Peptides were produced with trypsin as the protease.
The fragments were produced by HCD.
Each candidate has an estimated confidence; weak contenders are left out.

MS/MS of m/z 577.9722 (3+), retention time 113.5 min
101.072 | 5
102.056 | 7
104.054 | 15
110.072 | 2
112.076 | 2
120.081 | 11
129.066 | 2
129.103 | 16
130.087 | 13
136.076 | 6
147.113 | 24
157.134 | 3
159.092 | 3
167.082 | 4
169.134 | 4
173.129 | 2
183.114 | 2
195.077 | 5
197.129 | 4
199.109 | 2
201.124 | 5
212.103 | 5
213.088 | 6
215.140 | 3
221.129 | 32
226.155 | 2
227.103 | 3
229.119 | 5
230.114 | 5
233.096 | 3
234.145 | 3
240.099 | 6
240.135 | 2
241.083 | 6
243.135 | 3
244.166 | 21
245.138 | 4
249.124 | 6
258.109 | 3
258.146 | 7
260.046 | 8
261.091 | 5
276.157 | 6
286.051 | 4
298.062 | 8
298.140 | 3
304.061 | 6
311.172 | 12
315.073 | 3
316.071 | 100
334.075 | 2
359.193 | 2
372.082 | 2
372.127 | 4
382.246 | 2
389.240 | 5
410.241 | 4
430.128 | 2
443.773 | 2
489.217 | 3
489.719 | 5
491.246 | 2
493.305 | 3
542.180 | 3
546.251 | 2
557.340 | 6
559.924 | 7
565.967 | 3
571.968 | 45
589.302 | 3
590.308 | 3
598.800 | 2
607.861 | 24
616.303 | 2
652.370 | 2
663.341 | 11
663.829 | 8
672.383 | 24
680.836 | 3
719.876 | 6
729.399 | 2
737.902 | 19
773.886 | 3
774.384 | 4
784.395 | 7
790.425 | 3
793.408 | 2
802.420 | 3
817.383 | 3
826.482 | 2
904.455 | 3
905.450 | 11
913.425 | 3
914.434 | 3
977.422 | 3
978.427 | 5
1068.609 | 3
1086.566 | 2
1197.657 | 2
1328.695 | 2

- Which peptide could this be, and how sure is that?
  QEMETQVRVLELEK (high)

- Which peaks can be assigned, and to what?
  571.968 precursor-H2O^3, 607.861 y10^2, 147.113 y1, 672.383 y11^2, 737.902 y12^2, 129.103 y1-H2O, 104.054 imm(M), 130.087 y1-NH3, 663.829 b11-NH3^2, 102.056 imm(E), 784.395 b13-H2O^2, 258.146 y2-H2O, 240.099 b2-H2O, 557.340 y9^2, 276.157 y2, 241.083 b2-NH3, 719.876 b12-H2O^2, 389.240 y3, 101.072 a1, 230.114 a2, 372.127 b3-NH3, 493.305 y8^2, 258.109 b2, 802.420 y13^2, 793.408 b13^2, 443.773 y7^2

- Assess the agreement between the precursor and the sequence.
  The m/z calculates to 577.9697, so the error is +4.3 ppm.

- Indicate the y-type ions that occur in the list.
  y1, y2, y3, y7, y8, y9, y10, y11, y12 and y13.